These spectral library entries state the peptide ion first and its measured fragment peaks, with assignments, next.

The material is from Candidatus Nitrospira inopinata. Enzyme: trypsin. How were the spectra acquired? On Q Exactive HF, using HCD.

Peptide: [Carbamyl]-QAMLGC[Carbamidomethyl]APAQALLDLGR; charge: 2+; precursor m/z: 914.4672
243.109 (1000) "b2"
1053.607 (613) "y10"
374.150 (506) "b3"
1341.698 (499) "y13"
345.225 (289) "y3"
172.072 (257) "b1"
1124.645 (204) "y11"
487.235 (194) "b4"
1284.676 (147) "y12"
1454.782 (141) "y14"
460.252 (115) "y4"
232.141 (98) "y2"
133.086 (81)
298.151 (80)
544.256 (70) "b5"
346.155 (70) "a3"
357.123 (70) "b3-NH3"
573.337 (65) "y5"
757.458 (64) "y7"
175.119 (58) "y1"
281.125 (55)
331.144 (50) "internal LGC[Carbamidomethyl]"
686.420 (48) "y6"
127.087 (45)
144.077 (42) "a1"
198.088 (42)
303.178 (40)
226.083 (36) "b2-NH3"
311.172 (34)
368.193 (30) "internal APAQ"
297.156 (30) "internal PAQ"
470.208 (29) "b4-NH3"
527.306 (28) "y10++"
613.277 (27)
956.554 (27) "y9"
885.517 (27) "y8"
1036.585 (26) "y10-NH3"
709.390 (26)
1656.859 (25) "y16"
256.166 (25)
481.278 (24) "internal PAQAL"
177.112 (24)
469.278 (22)
1585.821 (22) "y15"
203.085 (20) "internal AM"
149.073 (20)
228.135 (18)
283.176 (18)
355.234 (17)
327.202 (17)
129.103 (16)
343.173 (16)
684.315 (16)
240.135 (16) "internal APA"
217.137 (16)
200.103 (15) "internal AQ"
303.416 (15)
561.282 (15)
289.098 (15) "internal GC[Carbamidomethyl]A"
576.273 (14)
398.242 (14)
172.108 (13) "internal AQ-CO"
1324.670 (13) "y13-NH3"
129.066 (13)
Posterior probability: 0.90